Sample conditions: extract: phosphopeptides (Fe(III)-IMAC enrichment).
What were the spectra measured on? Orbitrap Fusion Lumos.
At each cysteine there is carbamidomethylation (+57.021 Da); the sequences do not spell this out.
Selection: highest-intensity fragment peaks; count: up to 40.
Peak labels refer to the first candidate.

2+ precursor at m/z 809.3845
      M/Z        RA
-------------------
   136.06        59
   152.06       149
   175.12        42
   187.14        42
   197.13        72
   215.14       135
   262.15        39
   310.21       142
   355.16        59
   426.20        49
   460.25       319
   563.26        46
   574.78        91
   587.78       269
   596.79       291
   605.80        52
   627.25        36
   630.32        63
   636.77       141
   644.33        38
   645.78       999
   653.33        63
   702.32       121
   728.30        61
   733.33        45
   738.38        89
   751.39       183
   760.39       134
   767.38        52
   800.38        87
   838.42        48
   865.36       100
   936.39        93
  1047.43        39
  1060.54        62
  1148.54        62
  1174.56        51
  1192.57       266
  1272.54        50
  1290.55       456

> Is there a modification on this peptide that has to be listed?
Yep: phosphorylation on S10.

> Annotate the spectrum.
175.12 -> y1, 262.15 -> y2, 460.25 -> y4, 627.25 -> y5, 728.30 -> y6, 865.36 -> y7, 936.39 -> y8, 1290.55 -> y11, 645.78 -> y11 2+, 702.32 -> y12 2+, 215.14 -> b2, 630.32 -> y6-H3PO4, 767.38 -> y7-H3PO4, 838.42 -> y8-H3PO4, 1047.43 -> y9-NH3, 1192.57 -> y11-H3PO4, 1272.54 -> y11-H2O, 596.79 -> y11-H3PO4 2+, 636.77 -> y11-H2O 2+, 653.33 -> y12-H3PO4 2+, 197.13 -> b2-H2O, 310.21 -> b3-H2O, 1060.54 -> b10-H3PO4, 187.14 -> a2, 760.39 -> prec-H3PO4 2+, 800.38 -> prec-H2O 2+, 355.16 -> internal-PEQ, 426.20 -> internal-PEQA, 563.26 -> internal-PEQAH

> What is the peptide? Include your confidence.
LTIPEQAHTS(+79.97)PTSR (confidence 0.90) / LTIPEQAHT(+79.97)SPTSR (confidence 0.05)
The site of the modification is ambiguous.

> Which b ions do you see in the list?
b2.

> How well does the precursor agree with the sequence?
The error is -0.9 ppm, given a calculated m/z of 809.3853.

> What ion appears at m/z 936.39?
For m/z 936.39, the assignment is y8: the last 8 residues (AHTSPTSR), charge 1+.

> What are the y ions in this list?
y1, y2, y4, y5, y6, y7, y8, y11 and y12.